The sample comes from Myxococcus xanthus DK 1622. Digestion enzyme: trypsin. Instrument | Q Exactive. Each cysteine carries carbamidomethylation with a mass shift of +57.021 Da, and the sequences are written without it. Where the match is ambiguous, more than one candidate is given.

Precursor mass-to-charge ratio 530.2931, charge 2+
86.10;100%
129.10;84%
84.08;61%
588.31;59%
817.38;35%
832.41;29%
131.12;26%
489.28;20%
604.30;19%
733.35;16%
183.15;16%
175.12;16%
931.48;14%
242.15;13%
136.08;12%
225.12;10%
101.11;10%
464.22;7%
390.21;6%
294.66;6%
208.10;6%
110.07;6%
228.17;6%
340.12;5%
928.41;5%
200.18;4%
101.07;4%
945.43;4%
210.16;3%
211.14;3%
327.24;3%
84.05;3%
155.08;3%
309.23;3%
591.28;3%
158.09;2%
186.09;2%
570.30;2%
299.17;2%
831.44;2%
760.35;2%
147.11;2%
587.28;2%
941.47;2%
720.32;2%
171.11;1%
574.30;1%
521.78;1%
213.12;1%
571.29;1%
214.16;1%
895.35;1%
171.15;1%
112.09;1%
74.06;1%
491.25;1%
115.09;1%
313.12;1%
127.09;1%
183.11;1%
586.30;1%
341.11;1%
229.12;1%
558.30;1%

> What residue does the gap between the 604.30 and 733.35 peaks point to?
The difference is 129.05, which corresponds to glutamate (E), residue mass 129.04.

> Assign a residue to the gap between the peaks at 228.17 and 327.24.
A residue mass of 99.07, that of valine (V), matches the observed gap of 99.07.

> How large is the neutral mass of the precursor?
1058.572 Da, the result of (m/z minus 1.00728) times 2.

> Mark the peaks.
84.08,immonium K-NH3
832.41,y(8)
489.28,y(5)
604.30,y(6)
733.35,y(7)
175.12,y(1)
931.48,y(9)
101.11,a(1)
228.17,b(2)
200.18,a(2)
210.16,b(2)-H2O
211.14,b(2)-NH3
327.24,b(3)
84.05,immonium E-H2O
309.23,b(3)-H2O
158.09,y(1)-NH3
587.28,y(6)-NH3
521.78,precursor-NH3(2+)
112.09,immonium R-NH3
586.30,y(6)-H2O

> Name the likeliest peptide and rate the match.
KVVEDGSAVR
Confidence in the match: 99%
Other contenders: none

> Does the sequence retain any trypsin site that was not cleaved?
n = 1; after K1.